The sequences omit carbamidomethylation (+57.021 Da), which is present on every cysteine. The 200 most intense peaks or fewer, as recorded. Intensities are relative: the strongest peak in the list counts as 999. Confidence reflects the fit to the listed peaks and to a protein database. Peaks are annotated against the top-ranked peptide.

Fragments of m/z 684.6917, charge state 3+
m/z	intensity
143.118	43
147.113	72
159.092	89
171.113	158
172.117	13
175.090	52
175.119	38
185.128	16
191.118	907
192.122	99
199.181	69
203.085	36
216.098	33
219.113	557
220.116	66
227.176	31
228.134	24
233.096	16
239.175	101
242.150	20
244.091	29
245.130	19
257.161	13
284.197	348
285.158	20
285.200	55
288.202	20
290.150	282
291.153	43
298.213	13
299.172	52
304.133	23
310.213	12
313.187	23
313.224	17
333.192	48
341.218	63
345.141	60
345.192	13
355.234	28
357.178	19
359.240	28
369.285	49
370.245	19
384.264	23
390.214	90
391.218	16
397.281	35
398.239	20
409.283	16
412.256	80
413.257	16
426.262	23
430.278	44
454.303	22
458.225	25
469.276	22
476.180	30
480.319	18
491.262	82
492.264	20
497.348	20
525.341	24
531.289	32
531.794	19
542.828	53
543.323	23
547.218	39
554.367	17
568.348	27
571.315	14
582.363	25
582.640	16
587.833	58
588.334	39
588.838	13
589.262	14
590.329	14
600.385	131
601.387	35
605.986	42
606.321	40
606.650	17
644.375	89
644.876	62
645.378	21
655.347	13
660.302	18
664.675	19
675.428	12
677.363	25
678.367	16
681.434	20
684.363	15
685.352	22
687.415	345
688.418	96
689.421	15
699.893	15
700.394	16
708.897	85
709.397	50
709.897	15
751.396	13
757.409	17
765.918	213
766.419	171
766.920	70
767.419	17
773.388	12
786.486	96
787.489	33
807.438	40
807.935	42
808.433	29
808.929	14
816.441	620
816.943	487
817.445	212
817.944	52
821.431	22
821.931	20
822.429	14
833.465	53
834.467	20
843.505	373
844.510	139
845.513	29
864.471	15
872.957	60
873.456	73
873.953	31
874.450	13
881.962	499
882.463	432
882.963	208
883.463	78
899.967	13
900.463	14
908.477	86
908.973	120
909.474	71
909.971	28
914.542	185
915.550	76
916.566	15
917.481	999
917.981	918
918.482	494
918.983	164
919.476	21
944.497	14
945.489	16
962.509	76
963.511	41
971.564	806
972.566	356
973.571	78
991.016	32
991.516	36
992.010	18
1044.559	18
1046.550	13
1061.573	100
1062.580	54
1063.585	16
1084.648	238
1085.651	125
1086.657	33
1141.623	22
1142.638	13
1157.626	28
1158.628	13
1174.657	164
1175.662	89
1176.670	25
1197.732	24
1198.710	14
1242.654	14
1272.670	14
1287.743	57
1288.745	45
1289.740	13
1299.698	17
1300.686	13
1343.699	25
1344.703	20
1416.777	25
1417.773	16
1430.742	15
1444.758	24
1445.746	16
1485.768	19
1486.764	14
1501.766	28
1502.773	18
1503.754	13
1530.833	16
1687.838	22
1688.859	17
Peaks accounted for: y1+ (147.113), imm W (159.092), int. AM-CO (175.090), a2+ (191.118), a2+ M+1 (192.122), int. IL-CO (199.181), int. AM (203.085), int. TN (216.098), b2+ (219.113), b2+ M+1 (220.116), int. IL (227.176), int. MT (233.096), int. NQ[Deamidated] (244.091), b3+ (290.150), b3+ M+1 (291.153), int. AMT (304.133), y2+ (333.192), int. TNQ[Deamidated] (345.141), int. NQ[Deamidated]I (357.178), y3+ (390.214), y3+ M+1 (391.218), int. TNQ[Deamidated]I (458.225), int. MTNQ[Deamidated] (476.180), y4+ (491.262), y4+ M+1 (492.264), y9++ (531.289), y9++ M+1 (531.794), y10++ (587.833), y10++ M+1 (588.334), y10++ M+2 (588.838), y5+ (590.329), y11++ (644.375), y11++ M+1 (644.876), y11++ M+2 (645.378), y6+ (677.363), y6+ M+1 (678.367), y12-H2O++ (699.893), y12-H2O++ M+1 (700.394), y12++ (708.897), y12++ M+1 (709.397), y12++ M+2 (709.897), y13-NH3++ (757.409), y13++ (765.918), y13++ M+1 (766.419), y13++ M+2 (766.920), y13++ M+3 (767.419), y14-H2O++ (807.438), y14-H2O++ M+1 (807.935), y14-H2O++ M+2 (808.433), y14-H2O++ M+3 (808.929), y14++ (816.441), y14++ M+1 (816.943), y14++ M+2 (817.445), y14++ M+3 (817.944), y7+ (833.465), y7+ M+1 (834.467), y15-H2O++ (872.957), y15-NH3++ (873.456), y15-NH3++ M+1 (873.953), y15-NH3++ M+2 (874.450), y15++ (881.962), y15++ M+1 (882.463), y15++ M+2 (882.963), y15++ M+3 (883.463), y16-H2O++ (908.477), y16-NH3++ (908.973), y16-NH3++ M+1 (909.474), y16-NH3++ M+2 (909.971), y16++ (917.481), y16++ M+1 (917.981), y16++ M+2 (918.482), y16++ M+3 (918.983), y8-H2O+ (944.497), y8+ (962.509), y8+ M+1 (963.511), y17++ (991.016), y17++ M+1 (991.516), y17++ M+2 (992.010), y9+ (1061.573), y9+ M+1 (1062.580), y9+ M+2 (1063.585), y10-NH3+ (1157.626), y10-NH3+ M+1 (1158.628), y10+ (1174.657), y10+ M+1 (1175.662), y10+ M+2 (1176.670), y11+ (1287.743), y11+ M+1 (1288.745), y11+ M+2 (1289.740), y12+ (1416.777), y12+ M+1 (1417.773), y13+ (1530.833)
Leading candidate: AFAMTNQ[Deamidated]ILVERSVTGWK
Conf.: 98%
PTMs: deamidation on Q7 | Calculated monoisotopic mass: 2051.0510 Da | Mass error: +1.1 ppm | Bond coverage: 17 of 17 | Species: Mus musculus | Order not fixed by the main ion series: none

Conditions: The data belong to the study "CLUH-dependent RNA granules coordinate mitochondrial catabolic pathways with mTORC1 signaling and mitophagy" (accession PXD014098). This one is from Mus musculus. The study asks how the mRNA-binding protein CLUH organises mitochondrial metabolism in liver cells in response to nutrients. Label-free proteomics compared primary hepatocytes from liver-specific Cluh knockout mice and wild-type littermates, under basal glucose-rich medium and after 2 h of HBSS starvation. Conditions of this sample: material: primary hepatocytes; genotype: liver-specific Cluh knockout. For digestion, trypsin was used. Acquired on Q Exactive with HCD.